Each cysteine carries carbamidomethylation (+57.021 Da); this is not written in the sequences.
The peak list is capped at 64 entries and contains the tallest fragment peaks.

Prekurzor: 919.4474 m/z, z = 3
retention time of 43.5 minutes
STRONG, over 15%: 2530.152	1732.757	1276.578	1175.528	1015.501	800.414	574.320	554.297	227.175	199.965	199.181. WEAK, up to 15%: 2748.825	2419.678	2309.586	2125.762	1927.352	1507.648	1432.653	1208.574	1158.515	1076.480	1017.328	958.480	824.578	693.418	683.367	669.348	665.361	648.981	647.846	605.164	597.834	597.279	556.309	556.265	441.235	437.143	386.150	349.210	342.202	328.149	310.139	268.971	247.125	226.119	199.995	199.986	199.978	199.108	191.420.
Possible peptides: {"LLDPTELKNPQCATCGGTPEPQTTK": 0.99}
PTMs: only the fixed ones | Molecular formula: C115H190N32O42S2 | Calculated mass: 2755.3157 Da | Mass error: +1.7 ppm | Bond coverage: 12 of 24 | Order not fixed by the main ion series: P4-E6, L7-N9, P10-Q11, C12-A13, G17-T18, P19-E20, P21-Q22, T23-K25
Ions assigned: 800.414 y(7) | 574.320 y(5) | 1015.501 y(10) | 1732.757 y(16) | 199.181 a(2) | 1175.528 y(11) | 2530.152 y(23) | 227.175 b(2) | 1276.578 y(12) | 226.119 PQ internal | 958.480 y(9) | 342.202 b(3) | 556.309 y(5)-18 | 1507.648 y(14) | 683.367 PTELKN internal | 441.235 PTEL internal | 669.348 b(6) | 349.210 y(3) | 1158.515 y(11)-17 | 386.150 PQC internal | 328.149 PTE internal | 310.139 PTE-18 internal | 199.108 PT internal

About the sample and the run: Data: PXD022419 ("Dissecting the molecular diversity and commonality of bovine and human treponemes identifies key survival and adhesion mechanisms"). Experimental condition: organism: Treponema phagedenis; material: cell pellet. The protease here was trypsin. Acquisition instrument: Q Exactive.